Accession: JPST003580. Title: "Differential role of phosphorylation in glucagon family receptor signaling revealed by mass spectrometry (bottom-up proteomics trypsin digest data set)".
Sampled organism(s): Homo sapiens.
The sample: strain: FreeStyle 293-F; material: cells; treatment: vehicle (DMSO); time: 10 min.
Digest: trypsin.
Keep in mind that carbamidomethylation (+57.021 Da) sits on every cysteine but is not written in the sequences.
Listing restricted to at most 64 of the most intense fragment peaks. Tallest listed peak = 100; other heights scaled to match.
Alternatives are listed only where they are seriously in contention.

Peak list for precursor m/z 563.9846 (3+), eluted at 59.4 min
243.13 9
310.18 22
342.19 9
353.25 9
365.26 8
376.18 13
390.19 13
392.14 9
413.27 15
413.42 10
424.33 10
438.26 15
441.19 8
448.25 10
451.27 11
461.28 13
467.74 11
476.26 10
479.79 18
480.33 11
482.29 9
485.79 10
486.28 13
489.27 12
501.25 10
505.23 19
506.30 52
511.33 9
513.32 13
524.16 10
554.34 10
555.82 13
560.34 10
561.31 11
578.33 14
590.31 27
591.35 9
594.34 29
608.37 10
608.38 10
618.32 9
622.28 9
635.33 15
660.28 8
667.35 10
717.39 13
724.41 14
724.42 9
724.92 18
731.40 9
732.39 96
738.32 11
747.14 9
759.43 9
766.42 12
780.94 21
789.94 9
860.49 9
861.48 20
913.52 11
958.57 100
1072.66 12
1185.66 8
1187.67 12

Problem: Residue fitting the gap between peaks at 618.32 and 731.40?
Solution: Subtraction gives 113.08, which matches the residue mass of leucine or isoleucine (L/I) (113.08).

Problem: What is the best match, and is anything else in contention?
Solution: LEFLDLVKPEPVYK (prob. 99%)

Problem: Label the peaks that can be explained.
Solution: b8+ 958.57; y6+ 732.39; y4+ 506.30; y10++ 594.34; y2+ 310.18; int EFLD 505.23; y12++ M+1 724.92; b8++ 479.79; y5+ 635.33; y12++ 724.41; int FLD 376.18; y4-NH3+ 489.27; y10+ 1187.67; b2+ 243.13; b6+ 731.40; b5+ 618.32; y7+ 860.49

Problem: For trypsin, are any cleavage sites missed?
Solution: None were missed.

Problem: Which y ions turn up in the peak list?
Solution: y2, y4, y5, y6, y7, y10 and y12.

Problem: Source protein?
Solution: Very-long-chain (3R)-3-hydroxyacyl-CoA dehydratase 3 (HACD3, Q9P035), residues 59 to 72.

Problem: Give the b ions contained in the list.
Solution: b2, b5, b6 and b8.